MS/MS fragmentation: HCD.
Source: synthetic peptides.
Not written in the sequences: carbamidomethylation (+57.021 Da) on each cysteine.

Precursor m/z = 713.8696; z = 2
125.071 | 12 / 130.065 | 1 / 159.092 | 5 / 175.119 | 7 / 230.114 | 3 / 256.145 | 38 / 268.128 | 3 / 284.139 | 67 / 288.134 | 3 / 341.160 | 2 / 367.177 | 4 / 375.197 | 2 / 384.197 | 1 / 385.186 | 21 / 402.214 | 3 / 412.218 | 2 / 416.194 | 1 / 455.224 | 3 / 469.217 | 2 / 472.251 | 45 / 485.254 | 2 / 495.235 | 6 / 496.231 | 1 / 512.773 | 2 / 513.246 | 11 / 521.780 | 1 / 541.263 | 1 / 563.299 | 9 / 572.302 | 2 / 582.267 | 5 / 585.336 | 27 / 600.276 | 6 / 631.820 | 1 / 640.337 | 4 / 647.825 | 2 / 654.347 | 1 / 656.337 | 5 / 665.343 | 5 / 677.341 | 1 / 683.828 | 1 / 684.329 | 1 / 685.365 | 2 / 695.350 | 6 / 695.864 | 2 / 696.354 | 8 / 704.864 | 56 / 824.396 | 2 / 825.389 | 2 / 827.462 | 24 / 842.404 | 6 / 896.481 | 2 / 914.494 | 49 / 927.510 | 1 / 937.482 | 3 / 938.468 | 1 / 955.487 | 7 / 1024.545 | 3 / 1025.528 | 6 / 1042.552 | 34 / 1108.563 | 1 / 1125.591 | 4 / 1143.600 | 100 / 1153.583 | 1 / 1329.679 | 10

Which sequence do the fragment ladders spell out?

The precursor ion (m/z 713.8696, charge 2+) has a neutral mass of 1425.725 Da.

From the C-terminus, the y series, with water plus one proton (19.018) as its origin:
y1 175.119: +156.101 = R
y3 375.197: +200.078 = possibly A + E
y4 472.251: +97.054 = P
y5 585.336: +113.085 = L/I
y7 827.462: +242.126 = possibly E + L/I, or K + N
y8 914.494: +87.032 = S
y9 1042.552: +128.058 = Q
y10 1143.600: +101.048 = T
y11 1329.679: +186.079 = W
Subtracting the last y ion from MH+: 97.05 = P

Starting from a proton (1.007), the b series reads from the N-terminus:
b2 284.139: +283.132 = possibly P + W
b3 385.186: +101.047 = T
b4 513.246: +128.060 = Q
b5 600.276: +87.030 = S
b7 842.404: +242.128 = possibly E + L/I, or K + N
b8 955.487: +113.083 = L/I

So far the sequence reads PWTQS<gap 242.128>LP<gap 200.078>R, with masses in place of the unread parts. I and L are not distinguished.

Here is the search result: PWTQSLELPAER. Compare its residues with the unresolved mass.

LE weighs 242.127, for the gap of 242.128.
AE weighs 200.080, for the gap of 200.078.
The peptide's calculated mass is 1425.725 Da.

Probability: 99%
Matched peaks:
* 159.092 = imm W
* 175.119 = y1
* 230.114 = internal-TQ
* 256.145 = a2
* 284.139 = b2
* 288.134 = internal-WT
* 367.177 = b3-H2O
* 375.197 = y3
* 385.186 = b3
* 416.194 = internal-WTQ
* 455.224 = y4-NH3
* 472.251 = y4
* 485.254 = a4
* 495.235 = b4-H2O
* 512.773 = y9-H2O++
* 513.246 = b4
* 521.780 = y9++
* 563.299 = y10-H2O++
* 572.302 = y10++
* 582.267 = b5-H2O
* 585.336 = y5
* 600.276 = b5
* 656.337 = y11-H2O++
* 665.343 = y11++
* 695.350 = b6-H2O
* 704.864 = precursor-H2O++
* 824.396 = b7-H2O
* 827.462 = y7
* 842.404 = b7
* 896.481 = y8-H2O
* 914.494 = y8
* 937.482 = b8-H2O
* 938.468 = b8-NH3
* 955.487 = b8
* 1024.545 = y9-H2O
* 1025.528 = y9-NH3
* 1042.552 = y9
* 1125.591 = y10-H2O
* 1143.600 = y10
* 1329.679 = y11